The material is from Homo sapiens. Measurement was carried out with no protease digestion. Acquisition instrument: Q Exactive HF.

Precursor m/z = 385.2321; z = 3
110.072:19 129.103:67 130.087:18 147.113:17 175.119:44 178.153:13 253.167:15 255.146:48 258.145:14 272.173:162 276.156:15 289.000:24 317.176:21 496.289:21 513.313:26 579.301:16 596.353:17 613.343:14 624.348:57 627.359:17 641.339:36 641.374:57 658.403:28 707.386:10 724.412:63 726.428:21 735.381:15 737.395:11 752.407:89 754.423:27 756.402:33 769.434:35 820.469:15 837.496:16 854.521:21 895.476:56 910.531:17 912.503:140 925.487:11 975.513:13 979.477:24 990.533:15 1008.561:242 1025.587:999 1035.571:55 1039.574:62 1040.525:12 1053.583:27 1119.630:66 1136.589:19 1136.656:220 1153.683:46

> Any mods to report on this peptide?
No, nothing to report.

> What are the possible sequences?
KLRENQLPR
ID confidence: near certain, 99%

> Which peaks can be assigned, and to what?
* 175.119 = y1
* 255.146 = y2-NH3
* 272.173 = y2
* 496.289 = y4-NH3
* 513.313 = y4
* 624.348 = b5-NH3
* 627.359 = y5
* 641.374 = b5
* 752.407 = b6-NH3
* 756.402 = y6
* 769.434 = b6
* 895.476 = y7-NH3
* 912.503 = y7
* 1008.561 = y8-NH3
* 1025.587 = y8
* 1153.683 = parent

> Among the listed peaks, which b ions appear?
b5 and b6.